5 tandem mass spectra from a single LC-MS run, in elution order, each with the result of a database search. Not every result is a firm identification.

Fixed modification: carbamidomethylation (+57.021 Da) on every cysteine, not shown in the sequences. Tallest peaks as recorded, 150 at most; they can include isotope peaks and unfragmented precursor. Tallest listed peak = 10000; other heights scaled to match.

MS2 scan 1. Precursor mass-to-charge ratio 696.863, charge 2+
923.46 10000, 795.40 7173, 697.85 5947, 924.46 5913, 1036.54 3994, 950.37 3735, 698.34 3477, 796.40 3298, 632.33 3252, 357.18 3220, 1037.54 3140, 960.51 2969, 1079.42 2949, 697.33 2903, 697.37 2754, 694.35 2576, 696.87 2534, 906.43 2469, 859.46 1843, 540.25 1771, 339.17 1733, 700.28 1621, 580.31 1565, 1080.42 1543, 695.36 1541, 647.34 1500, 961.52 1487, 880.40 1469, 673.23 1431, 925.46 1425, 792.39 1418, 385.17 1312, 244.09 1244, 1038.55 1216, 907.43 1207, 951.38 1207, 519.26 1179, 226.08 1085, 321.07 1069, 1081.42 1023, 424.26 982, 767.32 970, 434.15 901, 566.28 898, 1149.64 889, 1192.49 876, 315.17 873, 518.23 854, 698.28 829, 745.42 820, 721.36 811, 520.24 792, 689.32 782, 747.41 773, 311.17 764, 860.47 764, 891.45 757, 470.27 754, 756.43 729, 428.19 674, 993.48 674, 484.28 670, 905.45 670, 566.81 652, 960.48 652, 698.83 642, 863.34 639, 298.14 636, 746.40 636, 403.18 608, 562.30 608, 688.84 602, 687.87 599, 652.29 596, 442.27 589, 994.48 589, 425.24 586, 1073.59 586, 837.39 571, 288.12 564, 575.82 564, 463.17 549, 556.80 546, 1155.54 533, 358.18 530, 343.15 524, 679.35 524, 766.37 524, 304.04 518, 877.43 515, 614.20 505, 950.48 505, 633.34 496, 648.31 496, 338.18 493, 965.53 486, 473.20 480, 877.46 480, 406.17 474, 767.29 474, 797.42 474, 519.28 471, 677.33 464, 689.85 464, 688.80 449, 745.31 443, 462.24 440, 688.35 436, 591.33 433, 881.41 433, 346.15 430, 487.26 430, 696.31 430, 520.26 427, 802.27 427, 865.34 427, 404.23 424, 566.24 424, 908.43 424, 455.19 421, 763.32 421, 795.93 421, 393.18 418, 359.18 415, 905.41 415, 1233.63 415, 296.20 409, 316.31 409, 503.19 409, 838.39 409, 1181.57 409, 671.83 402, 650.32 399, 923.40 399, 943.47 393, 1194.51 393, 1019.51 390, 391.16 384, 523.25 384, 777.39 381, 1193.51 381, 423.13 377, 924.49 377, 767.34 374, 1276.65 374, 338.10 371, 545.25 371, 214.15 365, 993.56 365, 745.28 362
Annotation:
- b2-H2O, 226.08
- b2, 244.09
- y2, 338.18
- b3-H2O, 339.17
- b3, 357.18
- b3 iso1, 358.18
- y7²⁺, 462.24
- QTNE internal, 473.20
- NEIY internal, 520.24
- y4-H2O, 562.30
- y9-NH3²⁺, 566.81
- y4, 580.31
- y10²⁺, 632.33
- y5-NH3, 677.33
- parent-H2O²⁺, 687.87
- parent-NH3²⁺, 688.35
- parent-NH3²⁺ iso1, 688.84
- y5, 694.35
- y5 iso1, 695.36
- y6-H2O, 777.39
- y6, 795.40
- y6 iso1, 796.40
- y7-H2O, 905.45
- y7-NH3, 906.43
- y7, 923.46
- y7 iso1, 924.46
- y7 iso2, 925.46
- y8-NH3, 1019.51
- y8, 1036.54
- y8 iso1, 1037.54
- y8 iso2, 1038.55
- y9, 1149.64
ID: ENLLQTNEIYR 0.99
Mods: none; Intensity explained: 39%; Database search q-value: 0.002; Residues the ladder does not order: E8-I9, Y10-R11

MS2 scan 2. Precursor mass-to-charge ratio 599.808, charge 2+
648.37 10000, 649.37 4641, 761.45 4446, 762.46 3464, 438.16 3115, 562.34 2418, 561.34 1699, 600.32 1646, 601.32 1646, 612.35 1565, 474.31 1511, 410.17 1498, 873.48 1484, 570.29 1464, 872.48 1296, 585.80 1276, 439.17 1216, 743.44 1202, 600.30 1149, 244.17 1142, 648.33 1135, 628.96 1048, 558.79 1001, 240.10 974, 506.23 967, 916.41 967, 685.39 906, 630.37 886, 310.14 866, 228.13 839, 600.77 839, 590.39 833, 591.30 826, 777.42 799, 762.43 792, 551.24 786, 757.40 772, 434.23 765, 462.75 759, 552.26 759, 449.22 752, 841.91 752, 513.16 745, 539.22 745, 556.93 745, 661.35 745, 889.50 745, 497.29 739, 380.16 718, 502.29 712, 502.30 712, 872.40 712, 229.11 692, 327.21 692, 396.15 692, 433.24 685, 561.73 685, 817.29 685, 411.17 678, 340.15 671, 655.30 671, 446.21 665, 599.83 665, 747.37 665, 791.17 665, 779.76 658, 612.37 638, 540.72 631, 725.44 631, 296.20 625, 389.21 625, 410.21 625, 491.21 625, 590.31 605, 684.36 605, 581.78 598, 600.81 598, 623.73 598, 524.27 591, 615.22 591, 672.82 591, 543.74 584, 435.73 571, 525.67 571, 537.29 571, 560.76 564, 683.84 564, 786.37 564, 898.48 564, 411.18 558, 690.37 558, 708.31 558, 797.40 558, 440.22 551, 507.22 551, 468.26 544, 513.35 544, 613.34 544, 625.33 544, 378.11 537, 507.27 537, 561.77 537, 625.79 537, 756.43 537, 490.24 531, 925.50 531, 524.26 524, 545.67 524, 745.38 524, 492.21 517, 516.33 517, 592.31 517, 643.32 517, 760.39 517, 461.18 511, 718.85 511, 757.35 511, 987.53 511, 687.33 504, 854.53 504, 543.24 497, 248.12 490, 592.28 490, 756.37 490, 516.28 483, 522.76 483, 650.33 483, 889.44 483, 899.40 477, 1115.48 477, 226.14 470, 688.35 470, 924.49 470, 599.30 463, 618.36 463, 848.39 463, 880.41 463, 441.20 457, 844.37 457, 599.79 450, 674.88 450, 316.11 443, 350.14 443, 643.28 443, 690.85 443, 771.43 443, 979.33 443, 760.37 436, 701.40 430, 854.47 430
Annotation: none made
ID: no peptide assigned

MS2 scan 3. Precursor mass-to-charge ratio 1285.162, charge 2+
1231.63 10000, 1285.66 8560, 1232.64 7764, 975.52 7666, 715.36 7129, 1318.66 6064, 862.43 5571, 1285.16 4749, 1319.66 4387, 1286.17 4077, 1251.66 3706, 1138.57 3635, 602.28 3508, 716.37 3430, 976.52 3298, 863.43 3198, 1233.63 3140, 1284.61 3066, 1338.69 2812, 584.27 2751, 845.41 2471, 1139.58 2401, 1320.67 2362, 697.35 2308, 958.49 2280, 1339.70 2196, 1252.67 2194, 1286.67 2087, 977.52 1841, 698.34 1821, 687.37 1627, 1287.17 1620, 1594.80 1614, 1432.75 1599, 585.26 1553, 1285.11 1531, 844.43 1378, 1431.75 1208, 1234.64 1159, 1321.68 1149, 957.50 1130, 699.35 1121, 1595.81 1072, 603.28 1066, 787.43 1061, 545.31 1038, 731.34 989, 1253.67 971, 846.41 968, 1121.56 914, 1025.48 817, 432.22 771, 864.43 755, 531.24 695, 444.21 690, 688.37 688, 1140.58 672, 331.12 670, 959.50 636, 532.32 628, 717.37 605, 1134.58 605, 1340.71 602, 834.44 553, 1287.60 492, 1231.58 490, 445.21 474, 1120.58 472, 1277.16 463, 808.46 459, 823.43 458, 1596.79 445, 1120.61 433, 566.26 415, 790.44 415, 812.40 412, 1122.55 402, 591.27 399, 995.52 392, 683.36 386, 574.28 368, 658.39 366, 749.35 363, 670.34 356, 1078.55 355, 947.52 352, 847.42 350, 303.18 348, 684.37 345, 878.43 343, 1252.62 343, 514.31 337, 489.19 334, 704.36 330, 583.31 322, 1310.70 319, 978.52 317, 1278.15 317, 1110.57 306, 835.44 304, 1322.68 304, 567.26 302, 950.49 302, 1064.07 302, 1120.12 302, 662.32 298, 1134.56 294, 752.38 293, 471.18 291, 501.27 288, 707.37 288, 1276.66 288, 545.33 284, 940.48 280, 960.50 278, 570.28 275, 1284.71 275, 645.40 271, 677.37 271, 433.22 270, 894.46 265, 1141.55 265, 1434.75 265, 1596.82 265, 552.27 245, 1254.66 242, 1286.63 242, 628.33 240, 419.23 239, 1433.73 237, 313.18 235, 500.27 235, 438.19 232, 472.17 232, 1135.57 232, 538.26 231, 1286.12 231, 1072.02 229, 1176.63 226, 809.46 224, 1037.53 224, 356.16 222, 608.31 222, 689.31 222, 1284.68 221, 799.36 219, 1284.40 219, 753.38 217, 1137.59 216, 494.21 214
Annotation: none made
ID: no reliable match

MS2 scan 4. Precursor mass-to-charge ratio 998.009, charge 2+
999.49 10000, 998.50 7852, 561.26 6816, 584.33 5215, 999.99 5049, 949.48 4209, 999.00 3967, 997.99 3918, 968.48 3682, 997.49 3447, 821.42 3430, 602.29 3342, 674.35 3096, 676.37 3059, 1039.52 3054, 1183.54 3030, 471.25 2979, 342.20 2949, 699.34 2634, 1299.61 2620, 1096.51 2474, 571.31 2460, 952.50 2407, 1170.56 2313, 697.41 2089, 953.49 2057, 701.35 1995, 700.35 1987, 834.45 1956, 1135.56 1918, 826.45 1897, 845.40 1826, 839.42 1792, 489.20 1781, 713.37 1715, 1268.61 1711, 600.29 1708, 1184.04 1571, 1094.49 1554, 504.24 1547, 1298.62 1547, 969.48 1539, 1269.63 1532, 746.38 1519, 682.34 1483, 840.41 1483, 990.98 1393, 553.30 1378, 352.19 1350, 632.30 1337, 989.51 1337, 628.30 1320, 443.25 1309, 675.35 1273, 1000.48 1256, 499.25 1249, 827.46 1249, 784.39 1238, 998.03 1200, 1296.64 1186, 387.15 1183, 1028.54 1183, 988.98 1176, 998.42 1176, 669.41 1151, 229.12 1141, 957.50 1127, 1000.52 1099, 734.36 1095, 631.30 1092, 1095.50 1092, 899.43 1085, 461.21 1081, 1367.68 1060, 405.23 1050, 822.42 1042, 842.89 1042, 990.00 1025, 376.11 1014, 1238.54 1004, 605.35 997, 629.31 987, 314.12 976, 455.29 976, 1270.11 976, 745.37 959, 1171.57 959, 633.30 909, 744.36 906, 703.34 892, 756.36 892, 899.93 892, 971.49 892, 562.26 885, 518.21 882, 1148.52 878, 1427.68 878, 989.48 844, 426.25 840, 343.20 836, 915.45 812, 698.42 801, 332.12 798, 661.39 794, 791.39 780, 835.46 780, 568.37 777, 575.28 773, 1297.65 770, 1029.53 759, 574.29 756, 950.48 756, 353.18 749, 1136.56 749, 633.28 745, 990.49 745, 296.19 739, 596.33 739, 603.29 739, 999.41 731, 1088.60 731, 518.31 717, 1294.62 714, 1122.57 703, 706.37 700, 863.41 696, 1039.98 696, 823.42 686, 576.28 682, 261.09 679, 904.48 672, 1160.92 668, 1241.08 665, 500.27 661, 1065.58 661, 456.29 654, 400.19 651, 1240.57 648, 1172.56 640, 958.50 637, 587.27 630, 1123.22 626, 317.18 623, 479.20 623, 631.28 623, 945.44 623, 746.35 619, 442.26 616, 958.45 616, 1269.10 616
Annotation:
- b3, 342.20
- b3 iso1, 343.20
- b4, 455.29
- b5, 584.33
- a6, 669.41
- b6, 697.41
- b7, 826.45
- b7 iso1, 827.46
- b8, 957.50
- b8 iso1, 958.50
- parent-NH3²⁺, 989.51
- parent-NH3²⁺ iso1, 990.00
- parent-NH3²⁺ iso2, 990.49
- b9, 1028.54
- y12, 1298.62
ID: LLDIELEMAFFIGGQGNK 0.30

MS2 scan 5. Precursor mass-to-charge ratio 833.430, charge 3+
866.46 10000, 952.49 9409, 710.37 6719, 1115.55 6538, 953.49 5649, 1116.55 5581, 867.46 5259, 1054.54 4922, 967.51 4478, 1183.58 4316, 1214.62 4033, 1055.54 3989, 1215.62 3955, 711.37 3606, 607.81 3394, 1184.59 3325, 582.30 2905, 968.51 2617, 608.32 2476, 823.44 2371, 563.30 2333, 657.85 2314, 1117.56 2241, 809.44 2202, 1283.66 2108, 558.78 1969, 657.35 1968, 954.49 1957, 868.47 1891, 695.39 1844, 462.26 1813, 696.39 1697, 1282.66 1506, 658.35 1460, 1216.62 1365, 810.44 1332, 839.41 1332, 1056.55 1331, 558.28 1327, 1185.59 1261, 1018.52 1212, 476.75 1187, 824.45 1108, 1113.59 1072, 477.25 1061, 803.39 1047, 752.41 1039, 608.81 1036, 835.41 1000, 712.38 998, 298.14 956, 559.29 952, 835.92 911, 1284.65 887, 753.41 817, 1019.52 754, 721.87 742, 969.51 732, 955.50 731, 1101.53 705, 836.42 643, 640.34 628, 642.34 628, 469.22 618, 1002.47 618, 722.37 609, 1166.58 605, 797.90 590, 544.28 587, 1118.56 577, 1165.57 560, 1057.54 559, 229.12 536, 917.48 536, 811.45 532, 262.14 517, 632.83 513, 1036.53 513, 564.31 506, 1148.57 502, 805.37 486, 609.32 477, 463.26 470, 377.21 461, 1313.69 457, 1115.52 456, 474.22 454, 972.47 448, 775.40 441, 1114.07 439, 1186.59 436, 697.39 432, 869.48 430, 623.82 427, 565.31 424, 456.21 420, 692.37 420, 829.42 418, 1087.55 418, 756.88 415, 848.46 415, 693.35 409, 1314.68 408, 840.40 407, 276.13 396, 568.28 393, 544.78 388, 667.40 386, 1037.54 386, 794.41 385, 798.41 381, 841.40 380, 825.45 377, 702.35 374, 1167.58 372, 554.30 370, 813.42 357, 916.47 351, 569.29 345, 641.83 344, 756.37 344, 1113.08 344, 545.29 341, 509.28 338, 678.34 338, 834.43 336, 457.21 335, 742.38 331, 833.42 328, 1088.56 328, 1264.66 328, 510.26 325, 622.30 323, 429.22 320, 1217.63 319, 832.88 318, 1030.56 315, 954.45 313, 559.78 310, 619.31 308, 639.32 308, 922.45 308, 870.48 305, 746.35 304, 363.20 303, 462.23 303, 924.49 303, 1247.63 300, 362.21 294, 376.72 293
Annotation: none made
ID: no peptide assigned

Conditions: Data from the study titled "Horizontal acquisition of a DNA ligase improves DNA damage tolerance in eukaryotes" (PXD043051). The sample material stems from Adineta vaga. Experimental condition: material: whole animal soluble protein extract. Protein cleavage by trypsin. Run on timsTOF Pro.